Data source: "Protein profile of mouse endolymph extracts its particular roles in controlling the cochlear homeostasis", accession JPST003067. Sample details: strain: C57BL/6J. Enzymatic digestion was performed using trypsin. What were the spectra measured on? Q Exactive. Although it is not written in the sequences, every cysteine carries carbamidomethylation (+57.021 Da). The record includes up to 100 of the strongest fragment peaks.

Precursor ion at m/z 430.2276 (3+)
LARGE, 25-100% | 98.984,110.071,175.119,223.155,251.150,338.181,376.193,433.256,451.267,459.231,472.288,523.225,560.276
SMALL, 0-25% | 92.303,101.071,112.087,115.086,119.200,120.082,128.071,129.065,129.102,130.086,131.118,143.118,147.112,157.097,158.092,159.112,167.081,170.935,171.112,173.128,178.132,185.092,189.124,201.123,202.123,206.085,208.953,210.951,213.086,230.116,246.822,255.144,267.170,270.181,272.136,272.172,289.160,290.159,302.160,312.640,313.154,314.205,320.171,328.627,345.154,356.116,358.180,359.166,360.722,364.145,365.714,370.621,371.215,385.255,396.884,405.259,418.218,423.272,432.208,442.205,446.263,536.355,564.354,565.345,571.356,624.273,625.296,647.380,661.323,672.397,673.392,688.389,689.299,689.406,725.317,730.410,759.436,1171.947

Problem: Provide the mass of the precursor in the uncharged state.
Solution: It is 1287.661 Da, since (m/z − 1.00728) × 3 gives that value.

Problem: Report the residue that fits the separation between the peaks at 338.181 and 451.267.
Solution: Between the peaks lies a gap of 113.086, matching leucine or isoleucine (L/I), for which the residue mass is 113.084.

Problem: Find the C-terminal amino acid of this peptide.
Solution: Arginine, written R.

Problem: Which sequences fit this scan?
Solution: HLSLLTTM(+15.99)SNR
Confidence: high

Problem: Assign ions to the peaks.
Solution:
imm(H)	110.071
imm(R-NH3)	112.087
y1-NH3	158.092
internal LS-CO	173.128
y1	175.119
internal LS	201.123
a2	223.155
b2	251.150
y2-NH3	272.136
y2	289.160
y5++	312.640
internal LSL	314.205
b3-H2O	320.171
b3	338.181
y3-H2O	358.180
y3-NH3	359.166
y3	376.193
a4	423.272
b4-H2O	433.256
b4	451.267
y4-CH4SO	459.231
y4	523.225
a5	536.355
y5-CH4SO	560.276
b5	564.354
y5	624.273
b6-H2O	647.380
y6-CH4SO	661.323
y6	725.317